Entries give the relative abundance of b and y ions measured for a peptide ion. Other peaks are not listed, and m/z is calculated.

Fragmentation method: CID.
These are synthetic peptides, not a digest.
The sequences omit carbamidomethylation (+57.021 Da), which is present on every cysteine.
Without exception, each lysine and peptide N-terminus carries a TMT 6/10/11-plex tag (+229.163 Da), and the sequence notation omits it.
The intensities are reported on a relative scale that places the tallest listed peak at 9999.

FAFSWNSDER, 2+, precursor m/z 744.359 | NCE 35
1184.557   9999 "b8"
304.162   5800 "y2"
1111.480   1700 "y9"
595.344   1400 "b3"
448.276   1300 "b2"
1040.443   1300 "y8"
377.239   1200 "b1"
682.376   1200 "b4"
893.375   1100 "y7"
982.498   1000 "b6"
1313.600   1000 "b9"
868.456   600 "b5"
806.343   500 "y6"
1069.530   400 "b7"
620.263   200 "y5"
447.191   100 "y7^2+"

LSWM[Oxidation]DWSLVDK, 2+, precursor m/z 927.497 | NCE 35
376.276   9999 "y1"
976.567   8197 "y6"
878.428   5698 "b5"
1478.719   3999 "b10"
491.303   1899 "y2"
790.487   1600 "y5"
430.286   1400 "b2"
616.366   1300 "b3"
1091.593   1300 "y7"
703.455   1200 "y4"
756.374   1200 "y10^2+"
590.371   1100 "y3"
1363.692   1000 "b9"
343.254   900 "b1"
1511.740   900 "y10"
763.401   800 "b4"
1151.539   800 "b7"
1064.507   700 "b6"
1424.708   600 "y9"
619.818   500 "y8^2+"
1264.623   500 "b8"
1238.629   400 "y8"
546.300   300 "y7^2+"
712.858   300 "y9^2+"
488.787   200 "y6^2+"

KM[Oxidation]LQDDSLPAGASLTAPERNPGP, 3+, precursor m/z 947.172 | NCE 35
766.384   9999 "y7"
703.392   5097 "b8^2+"
1434.734   4499 "y15"
1037.566   4299 "b16^2+"
1285.686   4299 "b20^2+"
837.421   3999 "y8"
851.466   3701 "b12^2+"
1405.776   3501 "b8"
894.982   2900 "b13^2+"
603.334   2800 "b6^2+"
717.870   2700 "y15^2+"
787.437   2500 "b10^2+"
1138.585   2500 "y11"
646.850   2300 "b7^2+"
545.820   1899 "b5^2+"
1002.048   1800 "b15^2+"
1266.644   1800 "y13"
1051.553   1700 "y10"
815.947   1600 "b11^2+"
938.469   1500 "y9"
751.918   1200 "b9^2+"
669.331   1100 "y6"
996.985   1100 "y20^2+"
1228.665   1100 "b19^2+"
1634.850   1000 "y17"
540.289   900 "y5"
1209.622   800 "y12"
1337.681   800 "y14"
774.412   700 "y16^2+"
1150.614   700 "b18^2+"
875.442   600 "y18^2+"
1205.660   600 "b6"
1090.633   500 "b5"
587.428   400 "b1"
847.548   400 "b3"
951.524   400 "b14^2+"
1292.692   400 "b7"
1362.723   400 "b22^2+"
1749.877   400 "y18"
633.826   300 "y13^2+"
734.464   300 "b2"
270.145   200 "y3"
383.696   200 "y7^2+"
384.188   200 "y4"
488.307   200 "b4^2+"
605.315   200 "y12^2+"
817.928   200 "y17^2+"
932.955   200 "y19^2+"
975.606   200 "b4"
1053.527   200 "y21^2+"
1086.093   200 "b17^2+"
1573.866   200 "b10"
469.738   100 "y9^2+"
569.796   100 "y11^2+"
1547.818   100 "y16"

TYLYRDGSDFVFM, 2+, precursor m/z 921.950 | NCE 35
650.822   9999 "b9^2+"
847.425   5000 "b12^2+"
773.891   3501 "b11^2+"
724.356   2500 "b10^2+"
521.282   1100 "b6^2+"
1041.557   1000 "b6"
1546.774   700 "b11"
607.365   600 "b3"
1300.637   600 "b9"
770.429   500 "b4"
494.281   400 "b2"
1236.535   400 "y10"
1447.706   400 "b10"
1512.683   400 "y12"
1349.620   300 "y11"
297.127   200 "y2"
331.218   200 "b1"
593.309   200 "b8^2+"
1073.472   200 "y9"
926.530   100 "b5"

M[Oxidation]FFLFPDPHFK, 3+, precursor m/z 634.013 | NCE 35
379.232   9999 "y4^2+"
523.344   6000 "y2"
1143.575   5297 "b7"
330.705   1899 "y3^2+"
376.276   1800 "y1"
524.274   1700 "b2"
931.495   1200 "b5"
485.271   1100 "y6^2+"
872.483   800 "y5"
615.348   700 "y8^2+"
757.456   700 "y4"
784.427   700 "b4"
377.206   400 "b1"
660.403   400 "y3"
688.882   400 "y9^2+"
762.881   400 "b10^2+"
558.806   300 "y7^2+"
671.342   200 "b3"
969.536   200 "y6"